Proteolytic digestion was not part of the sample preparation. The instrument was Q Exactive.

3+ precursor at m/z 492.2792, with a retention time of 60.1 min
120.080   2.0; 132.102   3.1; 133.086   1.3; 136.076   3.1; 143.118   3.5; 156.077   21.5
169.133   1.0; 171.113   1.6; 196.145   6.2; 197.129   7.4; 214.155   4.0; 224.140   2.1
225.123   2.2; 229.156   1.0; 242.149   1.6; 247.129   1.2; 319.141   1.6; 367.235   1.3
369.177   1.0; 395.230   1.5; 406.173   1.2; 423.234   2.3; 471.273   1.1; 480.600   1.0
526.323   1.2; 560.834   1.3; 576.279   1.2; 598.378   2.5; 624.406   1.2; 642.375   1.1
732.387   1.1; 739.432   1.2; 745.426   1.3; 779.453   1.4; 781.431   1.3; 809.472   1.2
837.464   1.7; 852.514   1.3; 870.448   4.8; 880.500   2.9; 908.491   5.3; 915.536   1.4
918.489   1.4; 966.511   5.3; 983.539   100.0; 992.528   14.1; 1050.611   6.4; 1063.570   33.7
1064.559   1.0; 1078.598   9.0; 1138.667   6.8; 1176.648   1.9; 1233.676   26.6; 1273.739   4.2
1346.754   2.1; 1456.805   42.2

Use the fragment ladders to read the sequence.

In neutral form, the 3+ precursor at m/z 492.2792 has a mass of 1473.816 Da.

Here is the y series, read from the C-terminus and starting from water plus a proton (19.018):
y1 156.077: +137.059 = H
y2 319.141: +163.064 = Y
y3 406.173: +87.032 = S
y5 576.279: +170.106 = tentatively A + V, or G + L/I, order unknown
y6 732.387: +156.108 = R
y8 992.528: +260.141 = tentatively F + L/I, order unknown
y9 1063.570: +71.042 = A
y10 1176.648: +113.078 = L/I
y11 1233.676: +57.028 = G
y12 1346.754: +113.078 = L/I
Delta mass, final y ion to intact peptide (MH+): 128.07 = Q

So far the sequence reads QLGLA{260.141}R{170.106}SYH, with masses in place of the unread parts. Mass does not tell L from I, so L stands for either.

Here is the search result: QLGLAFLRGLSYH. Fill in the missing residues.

260.141: FL, 260.152 by calculation
170.106: GL, 170.106 by calculation
Total: 1473.809 Da calculated, 1473.816 Da from the precursor.

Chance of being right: 0.99
Peaks accounted for: y9 (1063.570) | y11 (1233.676) | y1 (156.077) | y8 (992.528) | b11-H2O (1138.667) | a2 (214.155) | imm(Y) (136.076) | y7^2 (423.234) | b2-NH3 (225.123) | y12 (1346.754) | b2-H2O (224.140) | imm(F) (120.080) | y10 (1176.648) | b2 (242.149) | y2 (319.141) | b4-NH3 (395.230) | y5 (576.279) | y3 (406.173) | b10-H2O^2 (526.323) | y6 (732.387)